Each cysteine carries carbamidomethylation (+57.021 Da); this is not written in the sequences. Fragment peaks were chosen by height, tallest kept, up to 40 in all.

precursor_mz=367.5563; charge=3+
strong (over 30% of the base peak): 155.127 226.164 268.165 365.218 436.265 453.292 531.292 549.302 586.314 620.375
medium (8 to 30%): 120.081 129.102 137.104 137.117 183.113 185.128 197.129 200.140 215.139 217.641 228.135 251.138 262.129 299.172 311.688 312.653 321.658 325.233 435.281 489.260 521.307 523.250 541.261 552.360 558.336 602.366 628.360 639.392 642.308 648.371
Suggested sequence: TR[+10.0083]PPSVQVAK[+8.0142]
Est. probability: 99%
Modified residues: a heavy SILAC label on R2 and a heavy SILAC label on K10
Calculated mass: 1099.6469 Da
Mass error: +0.2 ppm
Cleavages seen: 8 of 9
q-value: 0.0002
Protein: HLA class II histocompatibility antigen, DM beta chain (HLA-DMB, P28068)
Position in protein: 112-121
Observed mass: 1099.647 Da
Order not shown by the fragments: T1-R2
Marked peaks: 549.30 (b(5)) | 531.29 (b(5)-H2O) | 436.27 (y(4)-NH3) | 365.22 (b(3)) | 155.13 (y(1)) | 226.16 (y(2)) | 268.17 (b(2)) | 620.38 (a(6)) | 453.29 (y(4)) | 325.23 (y(3)) | 137.12 (y(1)-H2O) | 251.14 (b(2)-NH3) | 521.31 (a(5)) | 648.37 (b(6)) | 435.28 (y(4)-H2O) | 228.14 (int VQ) | 552.36 (y(5)) | 639.39 (y(6)) | 311.69 (y(6)-NH3++) | 200.14 (int VQ-CO) | 299.17 (int QVA) | 183.11 (b(3)++)

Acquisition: Sample from Homo sapiens. Conditions of this sample: strain: Jurkat T cells with heavy-labelled Raji B cells; material: PD-1-OST affinity-purified complexes from cell lysate; extract: Strep-Tactin affinity purification. The protease used was trypsin. The mass spectrometer used for acquisition was Orbitrap Fusion Lumos. Multiply charged fragments may be listed at their singly charged m/z, since the data were charge-deconvoluted.